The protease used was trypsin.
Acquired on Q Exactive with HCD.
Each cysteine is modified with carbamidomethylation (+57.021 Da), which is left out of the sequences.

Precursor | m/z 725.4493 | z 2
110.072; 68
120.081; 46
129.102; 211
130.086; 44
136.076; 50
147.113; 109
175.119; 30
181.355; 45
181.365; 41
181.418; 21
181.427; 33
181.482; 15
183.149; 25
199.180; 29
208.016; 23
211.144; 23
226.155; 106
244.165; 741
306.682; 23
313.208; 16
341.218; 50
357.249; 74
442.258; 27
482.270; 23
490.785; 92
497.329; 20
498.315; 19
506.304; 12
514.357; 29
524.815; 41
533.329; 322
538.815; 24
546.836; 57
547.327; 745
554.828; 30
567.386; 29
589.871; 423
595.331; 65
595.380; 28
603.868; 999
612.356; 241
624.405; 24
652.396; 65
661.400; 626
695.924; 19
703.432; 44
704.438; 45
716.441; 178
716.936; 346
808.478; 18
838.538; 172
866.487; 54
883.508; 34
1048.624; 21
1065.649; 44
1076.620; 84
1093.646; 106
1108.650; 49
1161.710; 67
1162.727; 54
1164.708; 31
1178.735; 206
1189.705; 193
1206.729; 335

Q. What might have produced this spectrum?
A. RRLADLTGPIIPK (almost certain, 99%)

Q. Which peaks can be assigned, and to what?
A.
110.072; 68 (?)
120.081; 46 (?)
129.102; 211 (y1-H2O)
130.086; 44 (y1-NH3)
136.076; 50 (?)
147.113; 109 (y1)
175.119; 30 (?)
181.355; 45 (?)
181.365; 41 (?)
181.418; 21 (?)
181.427; 33 (?)
181.482; 15 (?)
183.149; 25 (int(PI-CO))
199.180; 29 (?)
208.016; 23 (?)
211.144; 23 (int(PI))
226.155; 106 (y2-H2O)
244.165; 741 (y2)
306.682; 23 (?)
313.208; 16 (b2)
341.218; 50 (?)
357.249; 74 (y3)
442.258; 27 (b8(2+))
482.270; 23 (b9-NH3(2+))
490.785; 92 (b9(2+))
497.329; 20 (b4)
498.315; 19 (?)
506.304; 12 (?)
514.357; 29 (?)
524.815; 41 (?)
533.329; 322 (?)
538.815; 24 (b10-NH3(2+))
546.836; 57 (?)
547.327; 745 (b10(2+))
554.828; 30 (?)
567.386; 29 (y5)
589.871; 423 (?)
595.331; 65 (b5-NH3)
595.380; 28 (?)
603.868; 999 (b11(2+))
612.356; 241 (b5)
624.405; 24 (y6)
652.396; 65 (b12(2+))
661.400; 626 (?)
695.924; 19 (?)
703.432; 44 (?)
704.438; 45 (?)
716.441; 178 (prec-H2O(2+))
716.936; 346 (prec-NH3(2+))
808.478; 18 (b7-H2O)
838.538; 172 (y8)
866.487; 54 (b8-NH3)
883.508; 34 (b8)
1048.624; 21 (?)
1065.649; 44 (a10)
1076.620; 84 (b10-NH3)
1093.646; 106 (b10)
1108.650; 49 (?)
1161.710; 67 (?)
1162.727; 54 (?)
1164.708; 31 (?)
1178.735; 206 (a11)
1189.705; 193 (b11-NH3)
1206.729; 335 (b11)

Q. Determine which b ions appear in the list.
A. b2, b4, b5, b8, b9, b10, b11 and b12.

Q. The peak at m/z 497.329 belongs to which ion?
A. The peak at m/z 497.329 is the ion b4, which here means the first 4 residues (RRLA), charge 1+.